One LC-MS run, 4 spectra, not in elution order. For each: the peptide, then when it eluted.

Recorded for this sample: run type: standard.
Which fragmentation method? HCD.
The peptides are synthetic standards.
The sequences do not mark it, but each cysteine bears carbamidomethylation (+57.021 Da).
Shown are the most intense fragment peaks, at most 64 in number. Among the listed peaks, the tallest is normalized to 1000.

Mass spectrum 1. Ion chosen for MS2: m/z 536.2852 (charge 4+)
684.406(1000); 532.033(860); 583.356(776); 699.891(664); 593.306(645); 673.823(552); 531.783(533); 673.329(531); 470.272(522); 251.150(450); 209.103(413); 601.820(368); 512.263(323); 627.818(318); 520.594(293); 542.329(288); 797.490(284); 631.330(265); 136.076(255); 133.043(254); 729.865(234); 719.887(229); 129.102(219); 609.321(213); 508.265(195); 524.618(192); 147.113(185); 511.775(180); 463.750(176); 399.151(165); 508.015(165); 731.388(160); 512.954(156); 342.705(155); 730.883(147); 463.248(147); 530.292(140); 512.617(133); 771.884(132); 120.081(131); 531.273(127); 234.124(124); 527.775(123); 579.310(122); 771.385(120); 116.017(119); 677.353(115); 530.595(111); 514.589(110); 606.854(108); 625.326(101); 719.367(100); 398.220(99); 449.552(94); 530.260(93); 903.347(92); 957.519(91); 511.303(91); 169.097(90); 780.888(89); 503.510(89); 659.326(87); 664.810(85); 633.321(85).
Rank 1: LHFIKGNDPYCLTISHVK
Confidence: 99%
Lower-ranked matches: -
Fragment ions: 147.113 y1+, 470.272 y4+, 583.356 y5+, 684.406 y6+, 342.705 y6++, 797.490 y7+, 957.519 y8+, 609.321 y10++, 631.330 y16+++, 508.015 y17++++, 251.150 b2+, 398.220 b3+, 511.303 b4+, 463.248 b8++, 511.775 b9++, 593.306 b10++, 729.865 b12++, 520.594 b13+++, 129.102 y1-H2O+, 664.810 b11-NH3++, 771.385 b13-H2O++, 531.783 prec-H2O++++, 532.033 prec-NH3++++, 120.081 imm F, 133.043 imm C(cam), 136.076 imm Y, 508.265 y17++++ isotope, 771.884 b13-H2O++ isotope
Elution time: 33.3 minutes

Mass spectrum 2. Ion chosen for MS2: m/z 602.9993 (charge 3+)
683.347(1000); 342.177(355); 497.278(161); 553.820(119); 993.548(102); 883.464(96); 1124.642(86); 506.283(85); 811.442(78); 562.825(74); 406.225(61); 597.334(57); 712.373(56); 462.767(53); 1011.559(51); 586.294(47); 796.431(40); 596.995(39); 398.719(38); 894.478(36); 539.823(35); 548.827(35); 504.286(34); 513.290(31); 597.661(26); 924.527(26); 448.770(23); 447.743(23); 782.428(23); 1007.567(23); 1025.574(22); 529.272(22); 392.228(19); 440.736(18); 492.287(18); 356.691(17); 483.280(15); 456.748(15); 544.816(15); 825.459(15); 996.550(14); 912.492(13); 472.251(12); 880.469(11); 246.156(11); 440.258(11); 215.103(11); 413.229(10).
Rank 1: GRAGVGVDVLSLPGGPEAR
Confidence: 99%
Lower-ranked matches: -
Fragment ions: 246.156 y2+, 472.251 y4+, 529.272 y5+, 586.294 y6+, 683.347 y7+, 342.177 y7++, 796.431 y8+, 398.719 y8++, 883.464 y9+, 996.550 y10+, 712.373 b8+, 356.691 b8++, 811.442 b9+, 406.225 b9++, 924.527 b10+, 462.767 b10++, 1011.559 b11+, 506.283 b11++, 1124.642 b12+, 562.825 b12++, 993.548 b11-H2O+, 497.278 b11-H2O++, 553.820 b12-H2O++, 596.995 prec-H2O+++, 215.103 internal VD, 597.334 prec-H2O+++ isotope
Elution time: 39.5 minutes

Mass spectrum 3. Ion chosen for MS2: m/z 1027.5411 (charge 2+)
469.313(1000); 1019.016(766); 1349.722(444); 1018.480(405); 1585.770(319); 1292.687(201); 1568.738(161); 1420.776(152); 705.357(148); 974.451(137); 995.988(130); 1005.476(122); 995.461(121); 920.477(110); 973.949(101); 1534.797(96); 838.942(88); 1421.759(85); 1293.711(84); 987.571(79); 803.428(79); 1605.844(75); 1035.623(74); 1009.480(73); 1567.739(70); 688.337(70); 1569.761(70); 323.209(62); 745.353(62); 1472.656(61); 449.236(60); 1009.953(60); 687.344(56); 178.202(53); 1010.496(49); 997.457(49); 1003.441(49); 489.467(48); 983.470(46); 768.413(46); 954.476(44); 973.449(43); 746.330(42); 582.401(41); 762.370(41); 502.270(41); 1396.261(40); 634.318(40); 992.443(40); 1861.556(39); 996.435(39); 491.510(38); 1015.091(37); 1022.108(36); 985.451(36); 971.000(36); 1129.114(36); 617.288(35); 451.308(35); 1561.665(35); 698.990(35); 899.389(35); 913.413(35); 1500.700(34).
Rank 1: LTYAANAGPCPENLLPPKK
Confidence: 99%
Lower-ranked matches: -
Fragment ions: 469.313 y4+, 582.401 y5+, 1035.623 y9+, 1292.687 y11+, 1349.722 y12+, 1420.776 y13+, 1534.797 y14+, 1605.844 y15+, 803.428 y15++, 838.942 y16++, 920.477 y17++, 971.000 y18++, 449.236 b4+, 634.318 b6+, 705.357 b7+, 762.370 b8+, 1472.656 b14+, 1585.770 b15+, 954.476 b18++, 502.270 b5-H2O+, 617.288 b6-NH3+, 687.344 b7-H2O+, 688.337 b7-NH3+, 745.353 b8-NH3+, 1567.739 b15-H2O+, 1568.738 b15-NH3+, 1019.016 prec-NH3++, 323.209 internal PPK
Elution time: 35.0 minutes

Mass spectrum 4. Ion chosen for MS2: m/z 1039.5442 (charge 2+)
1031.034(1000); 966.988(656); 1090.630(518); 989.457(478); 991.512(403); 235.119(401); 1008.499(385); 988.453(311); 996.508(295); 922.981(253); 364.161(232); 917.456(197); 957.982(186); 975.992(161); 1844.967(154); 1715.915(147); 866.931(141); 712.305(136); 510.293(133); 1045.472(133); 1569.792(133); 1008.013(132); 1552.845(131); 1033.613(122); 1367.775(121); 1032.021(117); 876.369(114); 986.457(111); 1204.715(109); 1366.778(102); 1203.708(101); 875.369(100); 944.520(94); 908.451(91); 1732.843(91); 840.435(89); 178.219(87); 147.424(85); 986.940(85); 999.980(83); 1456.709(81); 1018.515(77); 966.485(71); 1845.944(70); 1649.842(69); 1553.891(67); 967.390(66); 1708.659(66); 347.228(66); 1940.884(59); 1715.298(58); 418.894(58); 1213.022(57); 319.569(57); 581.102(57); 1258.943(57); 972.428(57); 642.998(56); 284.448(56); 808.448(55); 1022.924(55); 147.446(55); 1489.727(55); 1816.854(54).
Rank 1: PHEYGQYIGPGQKIYTVK
Confidence: 90%
Lower-ranked matches: -
Fragment ions: 347.228 y3+, 510.293 y4+, 1033.613 y9+, 1090.630 y10+, 1203.708 y11+, 1366.778 y12+, 235.119 b2+, 364.161 b3+, 712.305 b6+, 875.369 b7+, 988.453 b8+, 1045.472 b9+, 966.485 b17++, 957.982 b17-NH3++, 1031.034 prec-NH3++, 1204.715 y11+ isotope, 1367.775 y12+ isotope
Elution time: 29.3 minutes